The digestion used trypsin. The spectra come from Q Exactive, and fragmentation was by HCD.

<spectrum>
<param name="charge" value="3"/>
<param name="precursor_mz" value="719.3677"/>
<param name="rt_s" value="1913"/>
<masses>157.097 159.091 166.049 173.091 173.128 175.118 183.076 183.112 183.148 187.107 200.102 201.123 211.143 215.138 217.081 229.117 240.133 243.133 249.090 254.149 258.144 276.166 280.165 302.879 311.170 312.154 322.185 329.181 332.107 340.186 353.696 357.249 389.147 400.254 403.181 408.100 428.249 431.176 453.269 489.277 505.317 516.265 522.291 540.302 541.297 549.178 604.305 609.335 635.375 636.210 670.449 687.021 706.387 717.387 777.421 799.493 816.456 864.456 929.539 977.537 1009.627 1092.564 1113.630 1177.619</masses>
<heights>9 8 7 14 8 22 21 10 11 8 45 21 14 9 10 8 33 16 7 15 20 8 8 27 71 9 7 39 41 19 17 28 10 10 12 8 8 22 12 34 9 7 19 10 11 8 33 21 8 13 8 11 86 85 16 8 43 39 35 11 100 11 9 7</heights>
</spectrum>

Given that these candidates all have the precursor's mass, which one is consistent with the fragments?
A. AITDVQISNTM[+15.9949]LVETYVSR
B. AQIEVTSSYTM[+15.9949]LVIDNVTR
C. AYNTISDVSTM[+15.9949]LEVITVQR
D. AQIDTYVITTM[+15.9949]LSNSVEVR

It is B, AQIEVTSSYTM[+15.9949]LVIDNVTR. Matched b and y ions by option: 1 for A, 10 for B, 1 for C and 2 for D.

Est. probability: 0.99
Labelled peaks:
175.12: y1
276.17: y2
489.28: y4
604.31: y5
717.39: y6
816.46: y7
929.54: y8
1177.62: y10
200.10: b2
541.30: b5
1113.63: y10-CH4SO
183.08: b2-NH3
Apparently also in the isolation window: GVTAVPLEISLPLK, charge 2, m/z 718.94; its peaks: b2 157.10, b3 258.14, b4 329.18, y3 357.25, b5 428.25, y6 670.45, y7 799.49, y9 1009.63